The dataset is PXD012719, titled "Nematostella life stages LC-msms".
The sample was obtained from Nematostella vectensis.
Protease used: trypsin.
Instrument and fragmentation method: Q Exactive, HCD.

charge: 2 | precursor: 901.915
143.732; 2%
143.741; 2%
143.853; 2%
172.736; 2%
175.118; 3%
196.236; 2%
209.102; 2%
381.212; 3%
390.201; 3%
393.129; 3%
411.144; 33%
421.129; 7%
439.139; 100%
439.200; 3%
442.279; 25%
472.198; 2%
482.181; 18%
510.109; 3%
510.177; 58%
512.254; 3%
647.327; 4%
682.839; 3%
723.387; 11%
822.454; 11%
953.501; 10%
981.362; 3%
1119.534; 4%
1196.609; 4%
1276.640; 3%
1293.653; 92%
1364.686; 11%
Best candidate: C(+39.99)GTHAPGWMVGSHPGLR
Match probability: 70%
Other candidates: anything else (confidence 30%)
Labelled peaks:
143.732; 2% ?
143.741; 2% ?
143.853; 2% ?
172.736; 2% ?
175.118; 3% y1
196.236; 2% ?
209.102; 2% internal HA
381.212; 3% ?
390.201; 3% ?
393.129; 3% ?
411.144; 33% a4
421.129; 7% b4-H2O
439.139; 100% b4
439.200; 3% ?
442.279; 25% y4
472.198; 2% internal PGWM
482.181; 18% b9-H2O²⁺
510.109; 3% ?
510.177; 58% b5
512.254; 3% ?
647.327; 4% y12²⁺
682.839; 3% y13²⁺
723.387; 11% y7
822.454; 11% y8
953.501; 10% y9
981.362; 3% b9
1119.534; 4% ?
1196.609; 4% y11
1276.640; 3% y12-NH3
1293.653; 92% y12
1364.686; 11% y13